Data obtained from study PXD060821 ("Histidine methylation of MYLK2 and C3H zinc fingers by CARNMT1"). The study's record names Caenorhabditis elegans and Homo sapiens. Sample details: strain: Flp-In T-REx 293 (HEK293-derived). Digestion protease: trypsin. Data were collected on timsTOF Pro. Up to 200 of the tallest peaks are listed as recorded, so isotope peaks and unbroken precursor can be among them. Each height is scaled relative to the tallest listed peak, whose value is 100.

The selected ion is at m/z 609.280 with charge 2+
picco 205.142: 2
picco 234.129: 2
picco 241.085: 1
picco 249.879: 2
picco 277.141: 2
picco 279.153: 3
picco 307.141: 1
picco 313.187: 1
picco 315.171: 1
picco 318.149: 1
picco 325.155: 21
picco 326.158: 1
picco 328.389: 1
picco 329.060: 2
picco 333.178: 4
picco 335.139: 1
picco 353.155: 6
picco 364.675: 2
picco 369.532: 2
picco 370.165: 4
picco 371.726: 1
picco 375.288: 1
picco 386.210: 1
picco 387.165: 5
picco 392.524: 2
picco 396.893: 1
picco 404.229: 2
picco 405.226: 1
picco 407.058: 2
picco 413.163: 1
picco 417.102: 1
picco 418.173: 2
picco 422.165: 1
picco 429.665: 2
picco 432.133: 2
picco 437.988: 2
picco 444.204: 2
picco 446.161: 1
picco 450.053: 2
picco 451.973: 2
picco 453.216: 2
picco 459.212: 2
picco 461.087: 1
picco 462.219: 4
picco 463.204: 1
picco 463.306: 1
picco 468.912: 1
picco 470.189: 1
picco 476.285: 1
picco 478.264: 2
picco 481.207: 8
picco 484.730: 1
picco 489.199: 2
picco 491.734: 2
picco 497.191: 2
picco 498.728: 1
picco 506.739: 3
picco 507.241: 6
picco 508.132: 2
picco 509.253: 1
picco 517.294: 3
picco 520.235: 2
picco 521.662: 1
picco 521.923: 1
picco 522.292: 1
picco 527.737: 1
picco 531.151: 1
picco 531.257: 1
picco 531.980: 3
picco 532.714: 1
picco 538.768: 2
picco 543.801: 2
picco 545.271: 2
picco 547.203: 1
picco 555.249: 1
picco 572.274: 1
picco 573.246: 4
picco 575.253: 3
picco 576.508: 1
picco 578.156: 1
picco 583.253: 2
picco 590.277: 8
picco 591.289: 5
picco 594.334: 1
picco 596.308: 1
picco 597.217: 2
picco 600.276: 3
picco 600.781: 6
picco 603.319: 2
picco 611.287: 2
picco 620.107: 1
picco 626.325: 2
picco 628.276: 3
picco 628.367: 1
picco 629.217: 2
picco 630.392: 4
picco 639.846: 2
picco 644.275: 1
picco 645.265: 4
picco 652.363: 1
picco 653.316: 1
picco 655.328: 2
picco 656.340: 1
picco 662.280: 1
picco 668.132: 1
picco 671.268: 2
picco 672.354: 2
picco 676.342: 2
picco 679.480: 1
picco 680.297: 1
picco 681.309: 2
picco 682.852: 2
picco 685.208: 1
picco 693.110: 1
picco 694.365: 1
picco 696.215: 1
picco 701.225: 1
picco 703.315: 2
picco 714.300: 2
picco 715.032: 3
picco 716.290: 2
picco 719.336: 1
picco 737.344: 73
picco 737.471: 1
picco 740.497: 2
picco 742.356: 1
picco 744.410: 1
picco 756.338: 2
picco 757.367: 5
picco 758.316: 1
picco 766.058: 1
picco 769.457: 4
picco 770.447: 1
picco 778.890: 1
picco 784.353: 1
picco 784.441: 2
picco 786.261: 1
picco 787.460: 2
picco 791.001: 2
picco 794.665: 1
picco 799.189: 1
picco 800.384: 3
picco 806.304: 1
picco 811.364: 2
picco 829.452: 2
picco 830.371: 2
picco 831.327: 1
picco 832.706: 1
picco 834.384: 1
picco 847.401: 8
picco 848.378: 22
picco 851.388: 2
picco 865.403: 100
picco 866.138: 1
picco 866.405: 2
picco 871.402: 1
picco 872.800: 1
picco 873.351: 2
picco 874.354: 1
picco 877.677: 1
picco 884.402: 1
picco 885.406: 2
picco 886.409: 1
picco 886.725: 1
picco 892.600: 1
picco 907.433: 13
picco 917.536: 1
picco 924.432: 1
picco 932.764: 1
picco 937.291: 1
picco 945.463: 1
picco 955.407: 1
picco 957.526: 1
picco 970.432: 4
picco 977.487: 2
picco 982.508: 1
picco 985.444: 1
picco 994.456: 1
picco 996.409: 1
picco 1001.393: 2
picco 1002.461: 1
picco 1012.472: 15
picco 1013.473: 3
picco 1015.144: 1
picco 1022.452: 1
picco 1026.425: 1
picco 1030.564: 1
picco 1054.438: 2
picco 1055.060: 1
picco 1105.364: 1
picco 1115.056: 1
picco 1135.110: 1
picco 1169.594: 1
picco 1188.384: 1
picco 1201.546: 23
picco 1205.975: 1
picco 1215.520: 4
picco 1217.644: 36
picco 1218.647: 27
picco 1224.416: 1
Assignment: [Acetyl]-YFQFQEEGK
Confidence in the match: good, 85%
Monoisotopic mass: 1216.5401 Da | Cleavages seen: 6 of 8 | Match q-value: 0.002 | Source protein: Actin-related protein 2/3 complex subunit 2 (ARPC2, O15144)
Annotated peaks: y3 (333.178); y4 (462.219); y5 (590.277); y6 (737.344); y7 (865.403); y8 (1012.472); y8++ (506.739); b3 (481.207); b4 (628.276); b5 (756.338); y4-H2O (444.204); y5-NH3 (573.246); y6-H2O (719.336); y7-H2O (847.401); y7-NH3 (848.378); y8-H2O (994.456); b2-H2O (335.139); b7-H2O (996.409); a2 (325.155); a3 (453.216); prec-H2O++ (600.276); a2 isotope (326.158); y7 isotope (866.405); y8 isotope (1013.473)